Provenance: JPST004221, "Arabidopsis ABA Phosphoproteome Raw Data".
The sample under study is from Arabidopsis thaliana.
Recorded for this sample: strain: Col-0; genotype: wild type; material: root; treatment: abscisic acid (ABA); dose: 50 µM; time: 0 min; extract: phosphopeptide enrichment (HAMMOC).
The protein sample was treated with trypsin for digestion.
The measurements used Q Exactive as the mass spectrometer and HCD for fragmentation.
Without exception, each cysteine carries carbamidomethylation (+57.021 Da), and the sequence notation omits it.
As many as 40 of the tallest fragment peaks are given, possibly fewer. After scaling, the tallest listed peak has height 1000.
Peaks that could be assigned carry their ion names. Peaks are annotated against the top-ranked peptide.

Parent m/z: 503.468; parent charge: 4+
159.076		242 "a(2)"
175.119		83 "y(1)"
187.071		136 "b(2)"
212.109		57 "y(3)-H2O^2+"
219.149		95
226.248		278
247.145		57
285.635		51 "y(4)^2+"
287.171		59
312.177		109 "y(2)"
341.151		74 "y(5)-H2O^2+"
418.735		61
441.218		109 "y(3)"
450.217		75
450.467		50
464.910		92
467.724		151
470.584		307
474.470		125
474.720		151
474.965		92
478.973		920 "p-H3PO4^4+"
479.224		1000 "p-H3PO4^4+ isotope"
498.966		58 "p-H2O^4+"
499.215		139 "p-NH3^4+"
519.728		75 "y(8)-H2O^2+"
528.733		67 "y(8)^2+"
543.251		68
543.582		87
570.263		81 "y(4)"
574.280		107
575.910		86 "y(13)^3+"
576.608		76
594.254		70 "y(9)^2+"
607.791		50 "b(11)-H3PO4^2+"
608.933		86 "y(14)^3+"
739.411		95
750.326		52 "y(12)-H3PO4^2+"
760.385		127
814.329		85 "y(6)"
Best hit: DAVKS(ph)DKMEIDEEEHR
Conf.: 0.99
Modifications: phosphorylation on S5; Monoisotopic mass: 2009.8402 Da; Cleavages seen: 9 of 15; Neutral mass: 2009.843 Da